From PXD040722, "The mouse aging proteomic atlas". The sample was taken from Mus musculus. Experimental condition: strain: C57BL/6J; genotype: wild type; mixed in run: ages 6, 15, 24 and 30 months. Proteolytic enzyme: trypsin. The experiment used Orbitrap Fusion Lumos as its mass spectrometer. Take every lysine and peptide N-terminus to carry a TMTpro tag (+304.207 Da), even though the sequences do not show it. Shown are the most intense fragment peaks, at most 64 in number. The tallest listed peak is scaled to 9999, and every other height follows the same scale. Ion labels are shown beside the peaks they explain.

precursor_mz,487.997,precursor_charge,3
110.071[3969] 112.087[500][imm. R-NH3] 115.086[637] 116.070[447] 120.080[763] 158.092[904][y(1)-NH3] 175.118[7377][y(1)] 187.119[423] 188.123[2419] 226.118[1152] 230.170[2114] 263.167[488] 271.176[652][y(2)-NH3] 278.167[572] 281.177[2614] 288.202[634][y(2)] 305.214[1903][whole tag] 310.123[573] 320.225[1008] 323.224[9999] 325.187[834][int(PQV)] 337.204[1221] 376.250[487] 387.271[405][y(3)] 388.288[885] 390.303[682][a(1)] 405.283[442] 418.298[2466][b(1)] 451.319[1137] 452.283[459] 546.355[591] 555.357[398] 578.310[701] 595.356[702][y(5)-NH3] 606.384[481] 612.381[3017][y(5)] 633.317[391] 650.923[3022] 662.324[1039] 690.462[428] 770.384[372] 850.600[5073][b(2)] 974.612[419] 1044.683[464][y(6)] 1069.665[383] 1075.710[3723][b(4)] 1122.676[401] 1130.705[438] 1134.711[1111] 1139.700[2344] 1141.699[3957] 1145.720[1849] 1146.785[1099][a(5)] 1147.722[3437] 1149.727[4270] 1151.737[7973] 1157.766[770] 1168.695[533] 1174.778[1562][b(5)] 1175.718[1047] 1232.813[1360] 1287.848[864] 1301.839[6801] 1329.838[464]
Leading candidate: LKPQVIR
Estimated probability: 50%
Next best: LKPQVLR 50%
Leucine and isoleucine cannot be told apart here.
Measured neutral mass: 1460.969 Da